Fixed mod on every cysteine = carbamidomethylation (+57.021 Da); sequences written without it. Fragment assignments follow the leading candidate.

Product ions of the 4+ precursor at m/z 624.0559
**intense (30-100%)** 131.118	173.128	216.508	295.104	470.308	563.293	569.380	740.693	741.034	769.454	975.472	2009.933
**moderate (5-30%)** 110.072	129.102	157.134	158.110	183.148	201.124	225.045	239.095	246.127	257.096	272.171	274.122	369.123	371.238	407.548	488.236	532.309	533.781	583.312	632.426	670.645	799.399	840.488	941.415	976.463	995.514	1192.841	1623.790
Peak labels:
- y5, 563.293
- y8 +PWE, 975.472
- y8^2, 488.236
- y15^2, 941.415
- y16 +K, 2009.933
- y16^3, 670.645
- y18^3 +PL, 740.693
- b2 +LC, 274.122
- b13-18^2, 799.399
- a2, 246.127
- imm(H), 110.072
What it could be:
#1 LCPLKDEPW(diox)PIHPWEPGSFR, probability 35%
Observed mass: 2492.194 Da

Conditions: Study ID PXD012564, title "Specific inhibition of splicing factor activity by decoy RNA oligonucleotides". Sample origin: Homo sapiens. Sample conditions: strain: HEK293; material: nuclear extract; extract: biotinylated RNA oligonucleotide pull-down. The protease used was trypsin. Spectra from Q Exactive. Charge deconvolution was applied to those fragments whose charge was readable.